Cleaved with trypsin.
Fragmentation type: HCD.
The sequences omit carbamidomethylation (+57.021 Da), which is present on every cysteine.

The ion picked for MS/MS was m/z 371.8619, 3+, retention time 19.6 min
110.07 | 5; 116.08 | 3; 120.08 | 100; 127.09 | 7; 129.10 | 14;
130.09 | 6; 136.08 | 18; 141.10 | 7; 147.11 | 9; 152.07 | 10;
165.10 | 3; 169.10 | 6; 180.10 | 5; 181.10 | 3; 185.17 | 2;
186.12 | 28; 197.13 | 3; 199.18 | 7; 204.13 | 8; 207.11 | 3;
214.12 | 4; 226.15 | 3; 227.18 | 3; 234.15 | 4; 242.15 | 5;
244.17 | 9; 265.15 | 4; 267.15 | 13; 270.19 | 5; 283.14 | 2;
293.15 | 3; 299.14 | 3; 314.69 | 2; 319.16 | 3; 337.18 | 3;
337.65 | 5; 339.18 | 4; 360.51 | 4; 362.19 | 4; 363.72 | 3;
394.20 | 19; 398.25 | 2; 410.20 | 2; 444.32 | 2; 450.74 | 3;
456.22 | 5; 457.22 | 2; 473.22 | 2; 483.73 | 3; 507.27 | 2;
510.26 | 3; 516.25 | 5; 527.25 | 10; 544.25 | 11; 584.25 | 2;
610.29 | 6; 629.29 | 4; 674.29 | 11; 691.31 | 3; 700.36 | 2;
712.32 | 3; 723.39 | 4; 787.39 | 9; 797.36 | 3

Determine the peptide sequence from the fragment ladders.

The 3+ precursor at m/z 371.8619 corresponds to a neutral mass of 1112.564 Da.

y series | from C-terminus | start H2O + H+ (19.018):
y1 147.11: +128.09 = K
y2 204.13: +57.02 = G
y3 319.16: +115.03 = D
y4 456.22: +137.06 = H
y5 527.25: +71.03 = A
y6 674.29: +147.04 = M(+15.99)
y7 787.39: +113.10 = L/I
Remainder from the last y ion to MH+: 326.18 = a gap, not read here

So far the sequence reads [gap 326.18]LM(ox)AHDGK, with masses in place of the unread parts. I and L are not distinguished.

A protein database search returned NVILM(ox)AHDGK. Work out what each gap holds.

326.18 Da is NVI, whose residues add up to 326.195.
Calculated mass 1112.565 Da; observed 1112.564 Da.

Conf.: near certain, 99%
Peak labels:
* 186.12 = a2
* 394.20 = y7^2+
* 129.10 = y1-H2O
* 674.29 = y6
* 527.25 = y5
* 787.39 = y7
* 147.11 = y1
* 204.13 = y2
* 610.29 = y6-CH4SO
* 130.09 = y1-NH3
* 110.07 = imm H
* 456.22 = y4
* 337.65 = y6^2+
* 214.12 = b2
* 362.19 = y7-CH4SO^2+
* 319.16 = y3
* 450.74 = y8^2+